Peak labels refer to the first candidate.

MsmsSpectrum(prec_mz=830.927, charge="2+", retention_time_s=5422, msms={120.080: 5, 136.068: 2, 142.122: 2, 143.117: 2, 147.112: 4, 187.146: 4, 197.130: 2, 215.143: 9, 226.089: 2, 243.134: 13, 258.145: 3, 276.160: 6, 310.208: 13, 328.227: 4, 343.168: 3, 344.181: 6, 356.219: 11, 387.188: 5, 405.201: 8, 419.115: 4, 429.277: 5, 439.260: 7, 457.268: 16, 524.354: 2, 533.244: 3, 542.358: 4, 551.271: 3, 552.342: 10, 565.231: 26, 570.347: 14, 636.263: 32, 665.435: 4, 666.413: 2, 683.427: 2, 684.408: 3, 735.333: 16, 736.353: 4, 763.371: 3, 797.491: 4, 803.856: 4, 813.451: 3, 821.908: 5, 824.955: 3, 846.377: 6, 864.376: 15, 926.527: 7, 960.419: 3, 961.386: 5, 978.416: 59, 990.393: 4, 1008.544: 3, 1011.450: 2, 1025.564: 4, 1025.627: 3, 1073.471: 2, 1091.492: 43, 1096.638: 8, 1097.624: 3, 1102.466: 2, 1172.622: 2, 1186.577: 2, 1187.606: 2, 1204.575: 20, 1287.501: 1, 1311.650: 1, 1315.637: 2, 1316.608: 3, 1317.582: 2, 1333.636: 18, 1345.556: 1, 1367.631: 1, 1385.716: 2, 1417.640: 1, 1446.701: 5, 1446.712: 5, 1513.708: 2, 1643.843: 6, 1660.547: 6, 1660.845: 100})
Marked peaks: 147.112 (y(1)), 276.160 (y(2)), 405.201 (y(3)), 565.231 (y(4)), 636.263 (y(5)), 735.333 (y(6)), 864.376 (y(7)), 978.416 (y(8)), 1091.492 (y(9)), 1204.575 (y(10)), 1333.636 (y(11)), 1446.712 (y(12)), 215.143 (b(2)), 328.227 (b(3)), 457.268 (b(4)), 570.347 (b(5)), 683.427 (b(6)), 797.491 (b(7)), 926.527 (b(8)), 1096.638 (b(10)), 1385.716 (b(12)), 258.145 (y(2)-H2O), 387.188 (y(3)-H2O), 846.377 (y(7)-H2O), 960.419 (y(8)-H2O), 961.386 (y(8)-NH3), 1186.577 (y(10)-H2O), 1315.637 (y(11)-H2O), 1316.608 (y(11)-NH3), 197.130 (b(2)-H2O), 310.208 (b(3)-H2O), 439.260 (b(4)-H2O), 552.342 (b(5)-H2O), 665.435 (b(6)-H2O), 1008.544 (b(9)-NH3), 187.146 (a(2)), 542.358 (a(5)), 821.908 (parent-H2O²⁺), 1660.845 (parent), 243.134 (internal IE), 344.181 (internal TIE), 356.219 (internal IEL)
Rank 1: LTIELINEVAC[Carbamidomethyl]EEK - very high
Formula: C71H121N17O26S
Monoisotopic mass: 1659.8389 Da
Intensity explained: 83%
Bonds covered: 12 of 13
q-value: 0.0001
Stretches of unproven order: L1-T2

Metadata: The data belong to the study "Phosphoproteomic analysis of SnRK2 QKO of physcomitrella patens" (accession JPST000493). The sample: organism: Physcomitrella patens. Proteins were subjected to digestion with trypsin. Tandem mass spectra were obtained on TripleTOF 5600.